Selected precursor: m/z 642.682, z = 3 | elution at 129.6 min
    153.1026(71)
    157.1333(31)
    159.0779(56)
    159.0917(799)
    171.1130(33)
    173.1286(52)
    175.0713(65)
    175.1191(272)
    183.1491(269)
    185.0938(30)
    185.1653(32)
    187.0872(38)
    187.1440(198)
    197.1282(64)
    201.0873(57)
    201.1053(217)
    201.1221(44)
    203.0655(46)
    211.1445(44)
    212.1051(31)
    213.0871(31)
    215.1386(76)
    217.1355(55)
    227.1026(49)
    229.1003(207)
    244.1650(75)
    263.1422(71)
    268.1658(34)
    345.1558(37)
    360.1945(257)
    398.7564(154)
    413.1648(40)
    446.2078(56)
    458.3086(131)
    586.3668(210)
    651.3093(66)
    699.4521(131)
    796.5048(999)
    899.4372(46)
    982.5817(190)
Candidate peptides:
  TIC(+57.02)ALGDAAAWPIQGLIR (fairly confident)
Chemical formula: C86H140N24O24S
Calculated monoisotopic mass: 1925.0193 Da
Bonds covered: 8 of 17
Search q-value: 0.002
From protein: NADH-quinone oxidoreductase subunit F (nuoF, Q5LPS2)
Protein's organism: Ruegeria pomeroyi
Labelled peaks:
    153.1026(71) "?"
    157.1333(31) "?"
    159.0779(56) "?"
    159.0917(799) "Imm-W"
    171.1130(33) "LG internal"
    173.1286(52) "?"
    175.0713(65) "?"
    175.1191(272) "y1"
    183.1491(269) "PI-28 internal"
    185.0938(30) "?"
    185.1653(32) "?"
    187.0872(38) "?"
    187.1440(198) "a2"
    197.1282(64) "b2-18"
    201.0873(57) "?"
    201.1053(217) "?"
    201.1221(44) "?"
    203.0655(46) "?"
    211.1445(44) "PI internal"
    212.1051(31) "?"
    213.0871(31) "?"
    215.1386(76) "b2"
    217.1355(55) "?"
    227.1026(49) "?"
    229.1003(207) "?"
    244.1650(75) "?"
    263.1422(71) "?"
    268.1658(34) "?"
    345.1558(37) "?"
    360.1945(257) "?"
    398.7564(154) "y7^2"
    413.1648(40) "?"
    446.2078(56) "b4"
    458.3086(131) "y4"
    586.3668(210) "y5"
    651.3093(66) "?"
    699.4521(131) "y6"
    796.5048(999) "y7"
    899.4372(46) "?"
    982.5817(190) "y8"

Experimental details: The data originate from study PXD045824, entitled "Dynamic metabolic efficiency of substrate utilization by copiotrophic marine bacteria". The study's record names Alteromonas macleodii and Ruegeria pomeroyi DSS-3. Sample details: strain: DSS-3; material: cells; medium: acetate. For digestion, trypsin was used. Spectra were acquired on Orbitrap Fusion.